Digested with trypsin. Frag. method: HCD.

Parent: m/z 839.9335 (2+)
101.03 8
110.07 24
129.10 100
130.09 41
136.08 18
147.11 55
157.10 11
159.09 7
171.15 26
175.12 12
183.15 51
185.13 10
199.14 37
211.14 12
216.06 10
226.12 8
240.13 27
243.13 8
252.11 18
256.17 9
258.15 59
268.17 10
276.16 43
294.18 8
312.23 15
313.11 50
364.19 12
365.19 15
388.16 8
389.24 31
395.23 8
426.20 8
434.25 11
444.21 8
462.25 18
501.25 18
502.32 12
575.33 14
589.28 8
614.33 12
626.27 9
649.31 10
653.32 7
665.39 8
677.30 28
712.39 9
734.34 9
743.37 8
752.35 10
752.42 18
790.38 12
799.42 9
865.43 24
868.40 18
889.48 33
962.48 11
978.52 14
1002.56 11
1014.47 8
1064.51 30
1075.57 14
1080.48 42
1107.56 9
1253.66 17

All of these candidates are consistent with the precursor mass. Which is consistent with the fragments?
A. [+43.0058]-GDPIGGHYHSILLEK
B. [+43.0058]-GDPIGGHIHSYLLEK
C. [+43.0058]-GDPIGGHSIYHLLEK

B ([+43.0058]-GDPIGGHIHSYLLEK). The number of matched b and y ions is 12 for A, 16 for B and 12 for C.

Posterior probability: 99%
What each peak is:
  147.11 y1
  276.16 y2
  389.24 y3
  502.32 y4
  665.39 y5
  752.42 y6
  889.48 y7
  1002.56 y8
  1253.66 y11
  101.03 b1
  216.06 b2
  313.11 b3
  426.20 b4
  677.30 b7
  790.38 b8
  1014.47 b10
  129.10 y1-H2O
  130.09 y1-NH3
  258.15 y2-H2O
  649.31 a7
  183.15 internal PI-CO
  211.14 internal PI
  243.13 internal LE
  252.11 internal GGH
  268.17 internal PIG
  364.19 internal SYL
  365.19 internal IGGH
  388.16 internal HSY
  462.25 internal PIGGH
  501.25 internal IHSY
  575.33 internal PIGGHI
  110.07 imm H
  136.08 imm Y